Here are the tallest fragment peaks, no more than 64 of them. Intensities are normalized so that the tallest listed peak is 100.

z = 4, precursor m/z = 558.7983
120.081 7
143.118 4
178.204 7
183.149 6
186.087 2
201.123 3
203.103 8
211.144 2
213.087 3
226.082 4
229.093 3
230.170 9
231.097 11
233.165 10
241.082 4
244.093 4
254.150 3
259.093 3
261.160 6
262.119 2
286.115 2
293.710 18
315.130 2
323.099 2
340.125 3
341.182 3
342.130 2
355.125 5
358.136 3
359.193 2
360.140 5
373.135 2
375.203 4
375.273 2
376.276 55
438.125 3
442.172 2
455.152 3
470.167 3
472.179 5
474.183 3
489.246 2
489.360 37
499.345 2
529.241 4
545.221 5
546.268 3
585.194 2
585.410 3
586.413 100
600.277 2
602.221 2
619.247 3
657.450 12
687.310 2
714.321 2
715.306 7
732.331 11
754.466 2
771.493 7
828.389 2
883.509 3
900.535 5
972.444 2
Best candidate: IFNNGADLSGITEENAPLK[+229.1629] [very high]
Mods: a TMT 6/10/11-plex tag on K19
Cleavages seen: 11 of 18
Order not fixed by the main ion series: I1-F2, A6-D7, L8-E13
Ions assigned: F immonium at 120.081, int PL-CO at 183.149, int NA at 186.087, int LS at 201.123, int TE-CO at 203.103, int PL at 211.144, int TE-H2O at 213.087, int EN-H2O at 226.082, int NN at 229.093, intact tag at 230.170, int TE at 231.097, a2 at 233.165, int EE-H2O at 241.082, int EN at 244.093, int EE at 259.093, b2 at 261.160, int FN at 262.119, int NNG at 286.115, y3^2+ at 293.710, int ENA at 315.130, int TEE-H2O at 342.130, int EEN-H2O at 355.125, int NGAD at 358.136, int SGIT at 359.193, int TEE at 360.140, int EEN at 373.135, b3 at 375.203, y1 at 376.276, int TEEN at 474.183, b4 at 489.246, y2 at 489.360, b5-NH3 at 529.241, b5 at 546.268, y3 at 586.413, b6-NH3 at 600.277, y4 at 657.450, b7-H2O at 714.321, b7-NH3 at 715.306, b7 at 732.331, y5-NH3 at 754.466, y5 at 771.493, b8-NH3 at 828.389, y6-NH3 at 883.509, y6 at 900.535, b10-NH3 at 972.444

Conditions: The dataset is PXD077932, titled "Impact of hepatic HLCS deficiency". Species: Mus musculus. The sample: run type: fraction series; material: liver; genotype: Hlcs floxed; time: 24 h fasted; tmt mix: eGFP-injected control and iCre-injected Hlcs liver knockout; fraction: 15. The digesting enzyme was trypsin. Acquisition: HCD on Orbitrap Fusion Lumos.